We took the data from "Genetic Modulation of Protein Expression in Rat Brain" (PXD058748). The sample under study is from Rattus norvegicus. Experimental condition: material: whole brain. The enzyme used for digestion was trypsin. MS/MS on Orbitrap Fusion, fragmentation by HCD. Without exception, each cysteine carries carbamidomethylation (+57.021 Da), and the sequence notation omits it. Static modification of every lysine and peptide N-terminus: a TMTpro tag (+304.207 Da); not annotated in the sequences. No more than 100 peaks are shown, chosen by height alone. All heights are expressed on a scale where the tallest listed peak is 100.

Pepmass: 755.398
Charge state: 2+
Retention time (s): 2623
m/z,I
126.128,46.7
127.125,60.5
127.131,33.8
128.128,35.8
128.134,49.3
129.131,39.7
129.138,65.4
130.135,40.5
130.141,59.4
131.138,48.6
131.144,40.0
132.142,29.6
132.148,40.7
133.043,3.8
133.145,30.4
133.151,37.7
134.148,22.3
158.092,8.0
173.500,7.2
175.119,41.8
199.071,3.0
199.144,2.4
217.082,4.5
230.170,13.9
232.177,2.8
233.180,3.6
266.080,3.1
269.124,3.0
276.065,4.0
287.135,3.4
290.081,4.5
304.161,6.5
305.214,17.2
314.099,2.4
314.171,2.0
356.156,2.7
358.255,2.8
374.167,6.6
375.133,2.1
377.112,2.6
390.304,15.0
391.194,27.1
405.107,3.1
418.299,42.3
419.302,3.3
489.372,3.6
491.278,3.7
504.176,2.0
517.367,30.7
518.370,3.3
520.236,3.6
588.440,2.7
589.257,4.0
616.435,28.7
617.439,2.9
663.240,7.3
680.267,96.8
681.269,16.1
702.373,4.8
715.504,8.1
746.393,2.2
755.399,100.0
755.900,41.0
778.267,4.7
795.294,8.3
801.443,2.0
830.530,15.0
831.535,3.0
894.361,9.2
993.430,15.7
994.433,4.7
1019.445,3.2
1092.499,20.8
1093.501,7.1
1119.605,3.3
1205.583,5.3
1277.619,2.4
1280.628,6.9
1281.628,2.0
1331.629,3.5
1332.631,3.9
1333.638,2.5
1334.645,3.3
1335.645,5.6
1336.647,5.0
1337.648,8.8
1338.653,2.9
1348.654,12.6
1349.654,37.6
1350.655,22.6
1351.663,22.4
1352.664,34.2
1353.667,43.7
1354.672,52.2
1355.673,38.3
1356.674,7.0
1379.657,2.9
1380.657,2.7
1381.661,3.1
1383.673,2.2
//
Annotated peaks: 126.128 (reporter), 127.125 (reporter), 127.131 (reporter), 128.128 (reporter), 128.134 (reporter), 129.131 (reporter), 129.138 (reporter), 130.135 (reporter), 130.141 (reporter), 131.138 (reporter), 131.144 (reporter), 132.142 (reporter), 132.148 (reporter), 133.043 (immonium C(cam)), 133.145 (reporter), 133.151 (reporter), 134.148 (reporter), 158.092 (y1-NH3), 175.119 (y1), 199.071 (int ES-H2O), 199.144 (int VV), 217.082 (int ES), 276.065 (int DC), 287.135 (y2-NH3), 290.081 (int CE), 304.161 (y2), 305.214 (cleaved tag), 314.171 (int VVD), 374.167 (y3-NH3), 375.133 (int VDC), 377.112 (int CES), 390.304 (a1), 391.194 (y3), 405.107 (int DCE), 418.299 (b1), 419.302 (b1 iso1), 489.372 (a2), 504.176 (int VDCE), 517.367 (b2), 518.370 (b2 iso1), 520.236 (y4), 588.440 (a3), 616.435 (b3), 617.439 (b3 iso1), 663.240 (y5-NH3), 680.267 (y5), 681.269 (y5 iso1), 715.504 (b4), 746.393 (prec-H2O++), 755.399 (prec++), 755.900 (prec++ iso1), 778.267 (y6-NH3), 795.294 (y6), 830.530 (b5), 831.535 (b5 iso1), 894.361 (y7), 993.430 (y8), 994.433 (y8 iso1), 1092.499 (y9), 1093.501 (y9 iso1), 1119.605 (b7)
Call: LVVVDCESER [0.99]
Chemical formula: C57[13C]7H109N15[15N]2O22S; Monoisotopic mass: 1508.7829 Da; Share of listed intensity explained: 77%; Cleavages seen: 9 of 9; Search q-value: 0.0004; Protein match: Glutamate receptor 1 (Gria1, P19490); Residues: 199-208; Measured neutral mass: 1508.781 Da